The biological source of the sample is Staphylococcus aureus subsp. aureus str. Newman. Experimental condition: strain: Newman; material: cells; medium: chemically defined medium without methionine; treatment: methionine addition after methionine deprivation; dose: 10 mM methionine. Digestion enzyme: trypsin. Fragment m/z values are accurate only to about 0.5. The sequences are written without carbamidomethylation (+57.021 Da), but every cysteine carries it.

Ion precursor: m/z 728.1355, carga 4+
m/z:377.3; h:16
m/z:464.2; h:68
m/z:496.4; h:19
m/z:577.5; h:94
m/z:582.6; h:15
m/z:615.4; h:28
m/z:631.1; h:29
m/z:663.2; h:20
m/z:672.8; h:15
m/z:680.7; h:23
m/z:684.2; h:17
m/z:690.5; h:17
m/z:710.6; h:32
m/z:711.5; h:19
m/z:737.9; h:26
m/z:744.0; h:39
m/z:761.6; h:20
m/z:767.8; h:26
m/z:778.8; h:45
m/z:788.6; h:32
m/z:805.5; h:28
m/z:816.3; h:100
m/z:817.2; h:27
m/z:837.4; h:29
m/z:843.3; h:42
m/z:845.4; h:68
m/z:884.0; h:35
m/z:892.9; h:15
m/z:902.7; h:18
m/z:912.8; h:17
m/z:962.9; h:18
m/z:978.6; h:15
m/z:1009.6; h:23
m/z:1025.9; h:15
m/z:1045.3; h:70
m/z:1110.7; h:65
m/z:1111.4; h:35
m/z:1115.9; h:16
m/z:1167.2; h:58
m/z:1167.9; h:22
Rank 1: GILVINAPDGNTISATEHTLAMLLSMAR
Match probability: 99%
Modified residues: none | Calculated mass: 2908.5150 Da | Precursor error: -0.7 ppm | Explained intensity: 49% | Bonds covered: 11 of 27 | Stretches of unproven order: G1-V4, P8-I13, S14-H18, T19-A21, M26-R28
Explained peaks: 816.3 y15++, 577.5 y5+, 1045.3 b21++, 464.2 y4+, 1110.7 b22++, 1167.2 b23++, 843.3 y24+++, 744.0 y21+++, 767.8 y22+++, 496.4 b5+, 902.7 b18++, 690.5 y6+, 377.3 y3+, 582.6 a6+ or y16+++